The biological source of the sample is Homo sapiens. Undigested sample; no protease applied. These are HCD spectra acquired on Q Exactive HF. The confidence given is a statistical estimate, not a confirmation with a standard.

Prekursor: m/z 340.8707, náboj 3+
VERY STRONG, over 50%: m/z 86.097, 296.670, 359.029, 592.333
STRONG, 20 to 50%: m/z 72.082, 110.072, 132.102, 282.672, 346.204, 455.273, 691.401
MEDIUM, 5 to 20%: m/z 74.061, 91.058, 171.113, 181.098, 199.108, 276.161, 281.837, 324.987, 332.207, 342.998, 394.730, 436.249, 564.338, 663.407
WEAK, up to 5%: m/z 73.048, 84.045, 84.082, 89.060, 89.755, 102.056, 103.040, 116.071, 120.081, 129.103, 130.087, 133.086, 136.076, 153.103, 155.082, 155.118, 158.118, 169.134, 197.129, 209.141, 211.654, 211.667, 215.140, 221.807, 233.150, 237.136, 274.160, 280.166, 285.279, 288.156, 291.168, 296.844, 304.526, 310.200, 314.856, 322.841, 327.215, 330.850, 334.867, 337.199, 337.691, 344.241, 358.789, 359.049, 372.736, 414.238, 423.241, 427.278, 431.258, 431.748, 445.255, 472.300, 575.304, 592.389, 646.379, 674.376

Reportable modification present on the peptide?
No, none to report.

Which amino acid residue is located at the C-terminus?
Leucine or isoleucine, i.e. L/I.

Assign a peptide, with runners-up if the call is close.
RLGQHVPTL
ID confidence: high

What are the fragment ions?
immonium V = 72.082, immonium T = 74.061, immonium Q-NH3 = 84.045, immonium L/I = 86.097, immonium H = 110.072, y1 = 132.102, internal VP-CO = 169.134, internal LG = 171.113, internal PT-H2O = 181.098, internal VP = 197.129, internal PT = 199.108, internal HV-CO = 209.141, y2-H2O = 215.140, y2 = 233.150, internal HV = 237.136, b5-NH3²⁺ = 288.156, b5²⁺ = 296.670, b3 = 327.215, parent-H2O³⁺ = 334.867, b6-H2O²⁺ = 337.199, b6-NH3²⁺ = 337.691, b6²⁺ = 346.204, b7²⁺ = 394.730, a4 = 427.278, b8-H2O²⁺ = 436.249, b8²⁺ = 445.255, b4 = 455.273, a5 = 564.338, b5-NH3 = 575.304, b5 = 592.333, a6 = 663.407, b6-NH3 = 674.376, b6 = 691.401

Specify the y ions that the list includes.
y1 and y2.

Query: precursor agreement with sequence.
Computed m/z 340.8698, giving +2.6 ppm error.